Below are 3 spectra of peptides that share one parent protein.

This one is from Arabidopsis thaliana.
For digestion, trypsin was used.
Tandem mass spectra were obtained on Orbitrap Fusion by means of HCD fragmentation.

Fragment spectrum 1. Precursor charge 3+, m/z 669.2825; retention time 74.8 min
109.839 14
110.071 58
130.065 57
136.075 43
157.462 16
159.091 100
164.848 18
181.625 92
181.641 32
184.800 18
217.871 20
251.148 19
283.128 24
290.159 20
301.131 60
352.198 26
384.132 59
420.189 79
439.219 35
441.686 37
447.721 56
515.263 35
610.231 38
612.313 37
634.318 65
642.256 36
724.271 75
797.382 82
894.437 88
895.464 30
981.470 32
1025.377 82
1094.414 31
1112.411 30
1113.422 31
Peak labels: 283.13: y2 +YT, 420.19: y3 +H, 634.32: y5 +TL, 797.38: y6 +Y, 894.44: y7 +P, 447.72: y7 2+, 981.47: y8 +S, 384.13: b3 +MDH, 610.23: b5 +PE, 724.27: b6 +N, 1025.38: b8 +WD, 1112.41: b9 +S, 515.26: y4-H2O, 251.15: int LH, 301.13: int NW, 352.20: int TLH, 612.31: int PYTLH, 642.26: int PENWD, 110.07: imm H, 136.08: imm Y, 159.09: imm W, 1113.42: b9 M+1
Sequences that fit: {"MDHPENWDSPYTLHYT": "99%"}

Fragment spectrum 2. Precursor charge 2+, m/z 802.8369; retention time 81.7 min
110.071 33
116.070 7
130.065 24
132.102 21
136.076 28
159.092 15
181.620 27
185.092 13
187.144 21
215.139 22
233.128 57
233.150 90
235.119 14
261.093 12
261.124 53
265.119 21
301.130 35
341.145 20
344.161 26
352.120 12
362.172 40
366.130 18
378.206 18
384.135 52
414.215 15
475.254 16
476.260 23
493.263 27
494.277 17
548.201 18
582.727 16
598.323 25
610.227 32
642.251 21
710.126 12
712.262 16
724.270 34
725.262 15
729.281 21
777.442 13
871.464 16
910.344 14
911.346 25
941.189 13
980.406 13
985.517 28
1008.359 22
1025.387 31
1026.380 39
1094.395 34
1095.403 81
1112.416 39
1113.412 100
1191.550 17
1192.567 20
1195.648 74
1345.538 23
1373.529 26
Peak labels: 132.10: y1 +L, 233.15: y2 +T, 493.26: y4 +PY, 384.14: b3 +MDH, 610.23: b5 +PE, 724.27: b6 +N, 910.34: b7 +W, 1025.39: b8 +D, 1112.42: b9 +S, 215.14: y2-H2O, 378.21: y3-H2O, 475.25: y4-H2O, 1008.36: b8-NH3, 1094.40: b9-H2O, 1095.40: b9-NH3, 548.20: b9-NH3 2+, 341.15: int PEN, 344.16: int PYT-H2O, 362.17: int PYT, 642.25: int PENWD, 729.28: int PENWDS, 110.07: imm H, 136.08: imm Y, 159.09: imm W
Sequences that fit: {"MDHPENWDSPYTL": "99%"}

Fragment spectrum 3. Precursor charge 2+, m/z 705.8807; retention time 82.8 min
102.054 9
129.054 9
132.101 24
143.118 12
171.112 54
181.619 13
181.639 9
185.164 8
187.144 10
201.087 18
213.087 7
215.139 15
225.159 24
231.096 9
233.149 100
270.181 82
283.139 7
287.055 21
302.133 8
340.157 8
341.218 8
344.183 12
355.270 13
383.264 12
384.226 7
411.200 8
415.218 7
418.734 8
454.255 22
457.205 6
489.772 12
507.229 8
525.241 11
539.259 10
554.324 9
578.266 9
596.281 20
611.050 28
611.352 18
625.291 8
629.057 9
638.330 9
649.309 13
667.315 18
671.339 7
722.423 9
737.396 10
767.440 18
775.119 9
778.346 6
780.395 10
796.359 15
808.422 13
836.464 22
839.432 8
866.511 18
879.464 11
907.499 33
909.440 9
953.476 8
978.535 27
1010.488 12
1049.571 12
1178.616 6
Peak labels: 132.10: y1 +L, 233.15: y2 +T, 171.11: b2 +VA, 270.18: b3 +V, 383.26: b4 +I, 554.32: b7 +GGG, 722.42: b9 +PA, 836.46: b11 +GG, 907.50: b12 +A, 978.54: b13 +A, 1049.57: b14 +A, 1178.62: b15 +E, 215.14: y2-H2O, 344.18: y3-H2O, 415.22: y4-H2O, 671.34: y8-H2O, 839.43: y10-H2O, 953.48: y12-H2O, 1010.49: y13-H2O, 143.12: a2, 355.27: a4, 201.09: int AE, 213.09: int ET-H2O, 231.10: int ET, 283.14: int GGPA, 302.13: int AET, 341.22: int AVIG, 102.05: imm E
Sequences that fit: {"VAVIGGGPAGGAAAETL": "99%"}

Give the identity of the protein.
Geranylgeranyl diphosphate reductase, chloroplastic (CHLP, Q9CA67).

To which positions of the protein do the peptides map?
VAVIGGGPAGGAAAETL (58-74), MDHPENWDSPYTL (173-185), MDHPENWDSPYTLHYT (173-188).

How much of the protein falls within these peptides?
33 of 467 residues (7%).